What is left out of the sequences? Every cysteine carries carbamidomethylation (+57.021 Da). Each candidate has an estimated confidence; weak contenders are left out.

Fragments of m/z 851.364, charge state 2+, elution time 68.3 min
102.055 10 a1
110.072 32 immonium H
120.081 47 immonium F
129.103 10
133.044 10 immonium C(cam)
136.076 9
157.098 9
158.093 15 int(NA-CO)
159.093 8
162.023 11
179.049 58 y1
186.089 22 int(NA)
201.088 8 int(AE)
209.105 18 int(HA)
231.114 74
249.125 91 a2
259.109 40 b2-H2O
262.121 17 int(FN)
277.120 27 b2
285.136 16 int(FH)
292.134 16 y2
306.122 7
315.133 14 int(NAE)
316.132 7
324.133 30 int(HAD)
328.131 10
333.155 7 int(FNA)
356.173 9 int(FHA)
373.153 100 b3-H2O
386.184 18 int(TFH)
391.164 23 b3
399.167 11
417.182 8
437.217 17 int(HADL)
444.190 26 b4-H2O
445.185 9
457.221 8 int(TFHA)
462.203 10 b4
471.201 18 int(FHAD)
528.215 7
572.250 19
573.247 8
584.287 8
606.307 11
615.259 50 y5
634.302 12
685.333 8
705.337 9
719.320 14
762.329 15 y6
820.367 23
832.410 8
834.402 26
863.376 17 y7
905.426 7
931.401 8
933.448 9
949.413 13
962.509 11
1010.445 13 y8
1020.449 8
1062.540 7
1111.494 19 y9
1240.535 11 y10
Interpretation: EFNAETFTFHADLC
How sure: 50%
Runners-up: EFNAETFTFHADIC (50%)
These differ only by I and L, which have the same mass.
Neutral mass: 1700.713 Da

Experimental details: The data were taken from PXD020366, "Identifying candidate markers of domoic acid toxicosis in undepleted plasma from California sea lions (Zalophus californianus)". Biological source: Zalophus californianus. Recorded for this sample: material: plasma, undepleted. The proteins were cleaved with trypsin. Spectra were acquired on Orbitrap Fusion Lumos.